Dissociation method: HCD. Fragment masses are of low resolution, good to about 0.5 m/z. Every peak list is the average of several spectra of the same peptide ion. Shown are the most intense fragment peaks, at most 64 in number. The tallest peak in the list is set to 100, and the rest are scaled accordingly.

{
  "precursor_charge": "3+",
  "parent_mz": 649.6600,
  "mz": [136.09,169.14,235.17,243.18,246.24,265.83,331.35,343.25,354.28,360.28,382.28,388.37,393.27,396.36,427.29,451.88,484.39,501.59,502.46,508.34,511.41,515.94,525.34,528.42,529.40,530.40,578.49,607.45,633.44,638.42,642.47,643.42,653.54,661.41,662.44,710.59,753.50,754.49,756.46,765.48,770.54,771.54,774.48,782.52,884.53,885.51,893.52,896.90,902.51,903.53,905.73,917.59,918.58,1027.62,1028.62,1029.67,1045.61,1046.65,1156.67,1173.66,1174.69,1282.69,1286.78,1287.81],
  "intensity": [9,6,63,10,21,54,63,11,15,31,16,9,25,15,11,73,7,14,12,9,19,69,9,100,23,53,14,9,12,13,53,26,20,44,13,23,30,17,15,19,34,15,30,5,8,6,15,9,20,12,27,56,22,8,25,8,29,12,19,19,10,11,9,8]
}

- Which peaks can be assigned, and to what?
  246.24	y2+
360.28	y3+
528.42	y5+
642.47	y6+
770.54	y7+
917.59	y8+
1045.61	y9+
1173.66	y10+
1286.78	y11+
905.73	y16++
235.17	b2+
393.27	b4+
530.40	b5+
265.83	b5++
661.41	b6+
331.35	b6++
774.48	b7+
902.51	b8+
451.88	b8++
515.94	b9++
653.54	b11++
710.59	b12++
343.25	y3-NH3+
511.41	y5-NH3+
753.50	y7-NH3+
1027.62	y9-H2O+
1028.62	y9-NH3+
1156.67	y10-NH3+
756.46	b7-H2O+
884.53	b8-H2O+
529.40	y5+ isotope
662.44	b6+ isotope
754.49	y7-NH3+ isotope
771.54	y7+ isotope
903.53	b8+ isotope
918.58	y8+ isotope
1029.67	y9-NH3+ isotope
1046.65	y9+ isotope
1174.69	y10+ isotope
1287.81	y11+ isotope

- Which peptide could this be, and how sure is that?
  HPSAHMLQQFQNPANVK (0.99)